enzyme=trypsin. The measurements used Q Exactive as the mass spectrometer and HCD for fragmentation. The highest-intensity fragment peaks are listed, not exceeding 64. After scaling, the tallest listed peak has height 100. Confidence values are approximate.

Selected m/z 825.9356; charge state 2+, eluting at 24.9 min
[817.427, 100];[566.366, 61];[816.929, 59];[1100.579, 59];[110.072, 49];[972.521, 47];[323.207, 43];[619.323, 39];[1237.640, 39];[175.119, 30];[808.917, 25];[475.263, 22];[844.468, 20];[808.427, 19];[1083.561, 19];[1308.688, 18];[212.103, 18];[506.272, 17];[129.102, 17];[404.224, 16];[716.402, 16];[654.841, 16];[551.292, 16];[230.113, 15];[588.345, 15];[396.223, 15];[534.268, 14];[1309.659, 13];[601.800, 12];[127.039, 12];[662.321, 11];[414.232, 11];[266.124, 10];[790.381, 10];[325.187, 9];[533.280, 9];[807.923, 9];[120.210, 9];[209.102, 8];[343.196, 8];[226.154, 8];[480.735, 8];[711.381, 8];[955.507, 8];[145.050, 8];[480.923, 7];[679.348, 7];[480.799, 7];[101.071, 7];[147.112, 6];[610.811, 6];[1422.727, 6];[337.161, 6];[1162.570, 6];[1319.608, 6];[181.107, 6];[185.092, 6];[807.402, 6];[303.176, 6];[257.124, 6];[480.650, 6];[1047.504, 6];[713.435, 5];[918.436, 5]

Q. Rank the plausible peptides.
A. QTLAHQQQQLATQR
Probability correct: 0.99
Runners-up: -

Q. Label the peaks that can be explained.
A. [(175.119, "y1+"), (303.176, "y2+"), (404.224, "y3+"), (475.263, "y4+"), (588.345, "y5+"), (716.402, "y6+"), (844.468, "y7+"), (972.521, "y8+"), (1100.579, "y9+"), (1237.640, "y10+"), (619.323, "y10++"), (1308.688, "y11+"), (654.841, "y11++"), (711.381, "y12++"), (230.113, "b2+"), (343.196, "b3+"), (414.232, "b4+"), (551.292, "b5+"), (679.348, "b6+"), (807.402, "b7+"), (1083.561, "y9-NH3+"), (610.811, "y10-NH3++"), (212.103, "b2-H2O+"), (325.187, "b3-H2O+"), (396.223, "b4-H2O+"), (533.280, "b5-H2O+"), (534.268, "b5-NH3+"), (662.321, "b6-NH3+"), (790.381, "b7-NH3+"), (918.436, "b8-NH3+"), (101.071, "a1+"), (816.929, "p-H2O++"), (817.427, "p-NH3++"), (181.107, "int(AH-CO)"), (209.102, "int(AH)"), (257.124, "int(QQ)"), (266.124, "int(HQ)"), (337.161, "int(AHQ)"), (110.072, "imm. H")]

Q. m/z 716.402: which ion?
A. m/z 716.402 = y6+; the last 6 residues (QLATQR), charge 1+.

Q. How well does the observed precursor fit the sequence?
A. The theoretical m/z is 825.9372, which gives an error of -1.9 ppm.

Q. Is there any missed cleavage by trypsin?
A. Zero missed sites.